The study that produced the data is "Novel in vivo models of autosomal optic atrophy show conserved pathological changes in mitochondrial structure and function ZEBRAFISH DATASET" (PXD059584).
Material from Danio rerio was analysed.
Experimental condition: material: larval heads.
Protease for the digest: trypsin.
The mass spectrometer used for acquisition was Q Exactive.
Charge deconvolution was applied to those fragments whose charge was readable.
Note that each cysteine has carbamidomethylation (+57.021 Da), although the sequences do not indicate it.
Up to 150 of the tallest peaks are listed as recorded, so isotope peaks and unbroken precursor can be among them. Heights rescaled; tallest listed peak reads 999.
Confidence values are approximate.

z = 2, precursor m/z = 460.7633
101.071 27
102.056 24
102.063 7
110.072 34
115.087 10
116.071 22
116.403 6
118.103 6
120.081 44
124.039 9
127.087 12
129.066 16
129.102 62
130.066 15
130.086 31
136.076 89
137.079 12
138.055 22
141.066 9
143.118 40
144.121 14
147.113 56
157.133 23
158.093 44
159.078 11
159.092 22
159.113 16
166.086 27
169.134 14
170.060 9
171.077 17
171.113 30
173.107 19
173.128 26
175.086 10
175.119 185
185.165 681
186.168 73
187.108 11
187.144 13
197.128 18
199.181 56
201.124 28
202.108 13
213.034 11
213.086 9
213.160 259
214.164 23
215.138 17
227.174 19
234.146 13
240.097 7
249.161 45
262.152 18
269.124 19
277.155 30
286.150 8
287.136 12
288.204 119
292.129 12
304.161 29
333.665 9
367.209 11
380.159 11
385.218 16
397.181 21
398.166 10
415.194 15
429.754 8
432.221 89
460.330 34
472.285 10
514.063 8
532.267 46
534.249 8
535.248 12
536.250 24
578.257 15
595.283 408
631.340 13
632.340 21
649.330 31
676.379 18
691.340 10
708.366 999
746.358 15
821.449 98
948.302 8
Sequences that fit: {"VIIYQER": "high"}
Modifications: none
Formula: C42H69N11O12
Calculated monoisotopic mass: 919.5127 Da
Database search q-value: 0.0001
Measured neutral mass: 919.512 Da
Peak labels:
101.07,imm. Q
102.06,imm. E
136.08,imm. Y
137.08,imm. Y isotope
158.09,y1-NH3
175.12,y1
185.17,a2
186.17,a2 isotope
199.18,internal II-CO
213.16,b2
214.16,b2 isotope
227.17,internal II
249.16,internal IY-CO
277.16,internal IY
286.15,y2-H2O
287.14,y2-NH3
292.13,internal YQ
304.16,y2
415.19,y3-NH3
432.22,y3
578.26,y4-NH3
595.28,y4
691.34,y5-NH3
708.37,y5
821.45,y6